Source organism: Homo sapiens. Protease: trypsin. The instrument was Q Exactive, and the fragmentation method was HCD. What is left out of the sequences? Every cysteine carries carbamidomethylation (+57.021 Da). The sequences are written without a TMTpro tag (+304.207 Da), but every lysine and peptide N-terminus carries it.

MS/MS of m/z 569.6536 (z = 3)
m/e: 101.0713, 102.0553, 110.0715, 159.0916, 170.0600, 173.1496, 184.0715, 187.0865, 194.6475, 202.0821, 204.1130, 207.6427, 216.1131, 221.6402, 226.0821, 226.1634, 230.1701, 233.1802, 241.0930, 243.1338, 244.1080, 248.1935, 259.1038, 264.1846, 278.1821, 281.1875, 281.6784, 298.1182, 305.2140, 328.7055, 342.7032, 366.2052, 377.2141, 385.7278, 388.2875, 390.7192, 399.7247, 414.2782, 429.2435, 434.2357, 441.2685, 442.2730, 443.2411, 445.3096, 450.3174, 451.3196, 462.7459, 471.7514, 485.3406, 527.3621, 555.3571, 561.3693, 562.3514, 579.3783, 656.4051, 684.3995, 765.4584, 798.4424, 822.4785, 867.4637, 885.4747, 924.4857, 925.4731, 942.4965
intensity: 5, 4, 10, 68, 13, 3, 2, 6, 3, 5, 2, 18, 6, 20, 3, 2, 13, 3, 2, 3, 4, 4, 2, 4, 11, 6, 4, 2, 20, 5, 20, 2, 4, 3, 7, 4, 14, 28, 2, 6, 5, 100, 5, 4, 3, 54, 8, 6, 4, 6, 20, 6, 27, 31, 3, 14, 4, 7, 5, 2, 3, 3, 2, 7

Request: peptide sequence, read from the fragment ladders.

The precursor has m/z 569.6536 and charge 3+, which gives a neutral mass of 1705.939 Da.

From the C-terminus, the y series, with water plus one proton (19.018) as its origin:
y1 451.3196: +432.3018 = K(+304.21)
y2 579.3783: +128.0587 = Q
y3 765.4584: +186.0801 = W
y4 822.4785: +57.0201 = G
From the end of the y ladder to the whole peptide (MH+): 884.47 = a gap, not read here

From the N-terminus, the b series, with one proton (1.007) as its origin:
b1 442.2730: +441.2657 = H with the terminal +304.21
b2 555.3571: +113.0841 = L/I
b3 684.3995: +129.0424 = E
b4 798.4424: +114.0429 = N
b5 885.4747: +87.0323 = S
b6 942.4965: +57.0218 = G
From the last b ion to the whole peptide (MH+ - H2O): 746.44 = a gap, not read here

Peptide: HLENSGWQK | calculated mass: 1705.940 Da. Caveat: nothing in these steps tells L from I.

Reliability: 0.99
Ion assignments: 451.3196: y1; 226.1634: y1 2+; 579.3783: y2; 765.4584: y3; 822.4785: y4; 442.2730: b1; 221.6402: b1 2+; 555.3571: b2; 278.1821: b2 2+; 684.3995: b3; 342.7032: b3 2+; 798.4424: b4; 399.7247: b4 2+; 885.4747: b5; 443.2411: b5 2+; 942.4965: b6; 471.7514: b6 2+; 561.3693: y2-H2O; 562.3514: y2-NH3; 281.6784: y2-NH3 2+; 390.7192: b4-H2O 2+; 867.4637: b5-H2O; 434.2357: b5-H2O 2+; 924.4857: b6-H2O; 925.4731: b6-NH3; 462.7459: b6-H2O 2+; 414.2782: a1; 527.3621: a2; 656.4051: a3; 184.0715: NS-H2O internal; 202.0821: NS internal; 216.1131: GW-CO internal; 241.0930: NSG-H2O internal; 243.1338: LE internal; 244.1080: GW internal; 259.1038: NSG internal; 101.0713: Q immonium; 102.0553: E immonium; 110.0715: H immonium; 159.0916: W immonium; 305.2140: whole tag